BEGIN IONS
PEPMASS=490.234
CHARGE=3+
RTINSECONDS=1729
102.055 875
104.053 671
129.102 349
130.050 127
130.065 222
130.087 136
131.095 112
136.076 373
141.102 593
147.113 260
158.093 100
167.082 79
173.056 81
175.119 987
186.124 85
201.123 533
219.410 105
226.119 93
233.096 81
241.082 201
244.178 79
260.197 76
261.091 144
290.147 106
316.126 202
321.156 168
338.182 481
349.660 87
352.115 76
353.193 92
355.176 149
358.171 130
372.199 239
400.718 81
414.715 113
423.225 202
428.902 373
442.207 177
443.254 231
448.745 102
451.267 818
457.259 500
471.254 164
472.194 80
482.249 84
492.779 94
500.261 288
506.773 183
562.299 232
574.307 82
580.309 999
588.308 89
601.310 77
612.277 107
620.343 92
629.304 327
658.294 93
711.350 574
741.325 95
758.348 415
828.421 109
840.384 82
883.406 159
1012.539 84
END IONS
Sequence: (cam)-KWQEEMELYR, probability 0.80 / K(cam)WQEEMELYR, probability 0.05
Taxon: Homo sapiens | Measured neutral mass: 1467.680 Da
Annotation (first sequence): 175.119 y1+; 338.182 y2+; 451.267 y3+; 580.309 y4+; 711.350 y5+; 186.124 b1+; 500.261 b3+; 629.304 b4+; 758.348 b5+; 158.093 y1-NH3+; 321.156 y2-NH3+; 562.299 y4-H2O+; 355.176 b2-NH3+; 482.249 b3-H2O+; 612.277 b4-NH3+; 741.325 b5-NH3+; 601.310 a4+; 233.096 internal-EM-CO; 261.091 internal-EM; 102.055 E immonium; 104.053 M immonium; 136.076 Y immonium

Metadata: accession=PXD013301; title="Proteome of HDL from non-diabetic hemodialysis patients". The sample under study is from Homo sapiens. The study characterises the protein composition of HDL particles isolated from plasma of non-diabetic hemodialysis patients and compares it with HDL from healthy potential kidney donors. Label-free quantification identifies HDL proteins that are more or less abundant in hemodialysis patients. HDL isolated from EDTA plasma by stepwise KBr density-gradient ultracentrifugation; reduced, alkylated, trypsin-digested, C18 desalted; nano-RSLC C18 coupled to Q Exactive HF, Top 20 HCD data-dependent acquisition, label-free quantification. Conditions of this sample: material: HDL from plasma; clinical group: healthy control (potential kidney donor). Digestion enzyme: trypsin.